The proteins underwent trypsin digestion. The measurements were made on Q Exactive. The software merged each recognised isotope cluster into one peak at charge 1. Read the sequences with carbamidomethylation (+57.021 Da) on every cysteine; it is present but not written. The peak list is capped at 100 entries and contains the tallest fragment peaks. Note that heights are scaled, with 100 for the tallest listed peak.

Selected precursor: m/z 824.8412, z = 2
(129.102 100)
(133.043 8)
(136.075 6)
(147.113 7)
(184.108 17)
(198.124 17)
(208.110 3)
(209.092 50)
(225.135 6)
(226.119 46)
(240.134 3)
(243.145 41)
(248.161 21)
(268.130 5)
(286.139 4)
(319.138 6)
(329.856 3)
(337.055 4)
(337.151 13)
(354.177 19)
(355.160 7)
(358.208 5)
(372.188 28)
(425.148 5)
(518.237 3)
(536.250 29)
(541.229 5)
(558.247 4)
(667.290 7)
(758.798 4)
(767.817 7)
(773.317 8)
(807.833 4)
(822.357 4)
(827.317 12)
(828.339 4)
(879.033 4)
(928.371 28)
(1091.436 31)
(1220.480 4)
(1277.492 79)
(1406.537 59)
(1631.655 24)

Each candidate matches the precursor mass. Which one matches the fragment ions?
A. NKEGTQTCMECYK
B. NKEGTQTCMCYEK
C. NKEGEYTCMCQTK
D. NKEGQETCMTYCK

C
Compare the matched b and y ions: 7 for A, 7 for B, 15 for C and 7 for D.

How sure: very strong
Peak identities: 129.102 is y1-H2O+; 133.043 is immonium C(cam); 136.075 is immonium Y; 147.113 is y1+; 225.135 is b2-H2O+; 226.119 is b2-NH3+; 243.145 is b2+; 248.161 is y2+; 354.177 is b3-H2O+; 355.160 is b3-NH3+; 358.208 is y3-H2O+; 372.188 is b3+; 425.148 is internal YTC; 518.237 is y4-H2O+; 536.250 is y4+; 541.229 is b5-NH3+; 558.247 is b5+; 667.290 is y5+; 767.817 is y12++; 822.357 is b7+; 827.317 is y6+; 928.371 is y7+; 1091.436 is y8+; 1220.480 is y9+; 1277.492 is y10+; 1406.537 is y11+